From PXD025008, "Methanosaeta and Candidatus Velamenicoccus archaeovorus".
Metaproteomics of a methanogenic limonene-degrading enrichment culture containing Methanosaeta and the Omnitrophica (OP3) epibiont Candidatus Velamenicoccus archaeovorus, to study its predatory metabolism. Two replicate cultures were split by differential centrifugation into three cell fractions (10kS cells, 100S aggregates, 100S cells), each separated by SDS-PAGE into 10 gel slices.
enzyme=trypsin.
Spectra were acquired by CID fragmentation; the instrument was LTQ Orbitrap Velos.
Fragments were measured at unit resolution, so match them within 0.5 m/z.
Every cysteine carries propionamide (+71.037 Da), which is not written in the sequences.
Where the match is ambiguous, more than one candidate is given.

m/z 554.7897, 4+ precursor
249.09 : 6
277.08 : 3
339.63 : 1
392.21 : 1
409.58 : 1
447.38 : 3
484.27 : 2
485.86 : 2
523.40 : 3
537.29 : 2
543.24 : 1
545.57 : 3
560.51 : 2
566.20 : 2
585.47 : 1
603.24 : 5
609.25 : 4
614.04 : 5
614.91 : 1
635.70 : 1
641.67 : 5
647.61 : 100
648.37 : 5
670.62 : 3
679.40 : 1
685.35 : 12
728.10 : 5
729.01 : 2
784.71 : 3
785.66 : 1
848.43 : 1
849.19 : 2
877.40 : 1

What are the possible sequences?
#1 YLDEQIDLGAYKEGPHVLR (0.99)

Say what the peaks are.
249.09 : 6 a2
277.08 : 3 b2
339.63 : 1 unknown
392.21 : 1 unknown
409.58 : 1 unknown
447.38 : 3 y12+++
484.27 : 2 unknown
485.86 : 2 y13+++
523.40 : 3 y14+++
537.29 : 2 unknown
543.24 : 1 unknown
545.57 : 3 unknown
560.51 : 2 unknown
566.20 : 2 y15+++
585.47 : 1 unknown
603.24 : 5 unknown
609.25 : 4 y16+++
614.04 : 5 y11++
614.91 : 1 unknown
635.70 : 1 unknown
641.67 : 5 unknown
647.61 : 100 y17+++
648.37 : 5 unknown
670.62 : 3 y12++
679.40 : 1 unknown
685.35 : 12 y18+++
728.10 : 5 y13++
729.01 : 2 unknown
784.71 : 3 y14++
785.66 : 1 unknown
848.43 : 1 unknown
849.19 : 2 unknown
877.40 : 1 unknown

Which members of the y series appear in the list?
y11, y12, y13, y14, y15, y16, y17 and y18.